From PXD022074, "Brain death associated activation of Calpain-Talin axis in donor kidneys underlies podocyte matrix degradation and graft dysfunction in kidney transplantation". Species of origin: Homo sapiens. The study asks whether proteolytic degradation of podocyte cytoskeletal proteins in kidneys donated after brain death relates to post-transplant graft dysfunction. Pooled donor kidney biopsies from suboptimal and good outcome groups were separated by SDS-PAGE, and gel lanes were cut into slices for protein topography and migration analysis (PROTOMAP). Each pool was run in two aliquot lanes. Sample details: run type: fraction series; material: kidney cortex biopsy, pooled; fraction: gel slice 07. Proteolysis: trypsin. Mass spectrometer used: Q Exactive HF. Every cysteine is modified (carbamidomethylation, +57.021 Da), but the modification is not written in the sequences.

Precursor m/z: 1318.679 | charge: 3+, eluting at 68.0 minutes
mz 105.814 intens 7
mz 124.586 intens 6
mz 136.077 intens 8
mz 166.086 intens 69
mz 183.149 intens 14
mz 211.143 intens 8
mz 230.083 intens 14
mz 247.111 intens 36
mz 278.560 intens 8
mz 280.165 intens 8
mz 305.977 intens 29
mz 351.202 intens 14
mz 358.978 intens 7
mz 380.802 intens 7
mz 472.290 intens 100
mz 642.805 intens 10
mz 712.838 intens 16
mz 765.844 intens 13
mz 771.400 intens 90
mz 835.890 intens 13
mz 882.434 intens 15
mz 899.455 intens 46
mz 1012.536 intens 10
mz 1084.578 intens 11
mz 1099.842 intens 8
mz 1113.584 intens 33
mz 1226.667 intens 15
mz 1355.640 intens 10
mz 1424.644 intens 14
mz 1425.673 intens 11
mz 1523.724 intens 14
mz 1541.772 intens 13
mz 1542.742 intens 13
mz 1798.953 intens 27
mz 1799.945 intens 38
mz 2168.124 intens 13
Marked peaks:
* 472.290 = y4
* 771.400 = y7 +PSD
* 899.455 = y8 +Q
* 1012.536 = y9 +I
* 1113.584 = y10 +T
* 1226.667 = y11 +L
* 1798.953 = y17
* 247.111 = b2 +VM(ox)
* 882.434 = y8-NH3
* 280.165 = b3-CH4SO
* 835.890 = b15-H2O++
* 183.149 = internal PI-CO
* 211.143 = internal PI
* 136.077 = imm Y
* 1799.945 = y17 13C
Proposed peptides: {"VM(ox)PPPKLDQESYEASVPISAPAGSFLLTIQPSDPISR": 0.60}
Measured neutral mass: 3953.015 Da